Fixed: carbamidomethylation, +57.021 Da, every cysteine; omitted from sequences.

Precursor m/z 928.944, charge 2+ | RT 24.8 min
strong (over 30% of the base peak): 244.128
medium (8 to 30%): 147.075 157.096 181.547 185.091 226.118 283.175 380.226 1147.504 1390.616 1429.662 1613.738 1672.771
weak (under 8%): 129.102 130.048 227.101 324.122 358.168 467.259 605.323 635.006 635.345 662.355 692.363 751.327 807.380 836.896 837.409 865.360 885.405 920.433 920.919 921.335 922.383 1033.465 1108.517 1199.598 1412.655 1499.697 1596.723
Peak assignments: 147.075 = y1 +Q, 244.128 = y2 +P, 358.168 = y3 +N, 1108.517 = y10, 1390.616 = y13 +PQG, 1672.771 = y16 +PGK, 836.896 = y16²⁺, 885.405 = y17²⁺ +P, 185.091 = b2 +SP, 467.259 = b5 +PGK, 692.363 = b7 +PQ, 1199.598 = b12, 1499.697 = b15 +EGN, 1613.738 = b16 +N, 807.380 = b16²⁺, 130.048 = y1-NH3, 226.118 = y2-H2O, 227.101 = y2-NH3, 1147.504 = y11-H2O, 1596.723 = b16-NH3, 157.096 = a2, 920.433 = parent-NH3²⁺, 283.175 = int. PGK, 380.226 = int. PPGK
Interpretation: SPPGKPQGPPQQEGNNPQ, probability 0.90
Chemical formula: C78H121N25O28
Theoretical neutral mass: 1855.8813 Da
Matched intensity: 75%
Backbone bonds with an ion: 9 of 17
Neutral mass: 1855.873 Da
Order not shown by the fragments: P3-K5, P6-Q7, P9-Q12, E13-N15

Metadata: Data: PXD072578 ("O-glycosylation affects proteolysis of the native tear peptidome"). The sample analysed here came from Homo sapiens. Tear proteins reduced (DTT) and alkylated (IAA), passed through 10 kDa filter; filtrate peptides desalted on Strata-X SPE; nanoLC on Ultimate3000 with Orbitrap Eclipse, HCD-product-dependent ETD/EThcD; Byonic search. Sample details: material: tear fluid; extract: endogenous peptides (10 kDa filtrate). Protease digestion: not performed. Setup: Orbitrap Eclipse, HCD.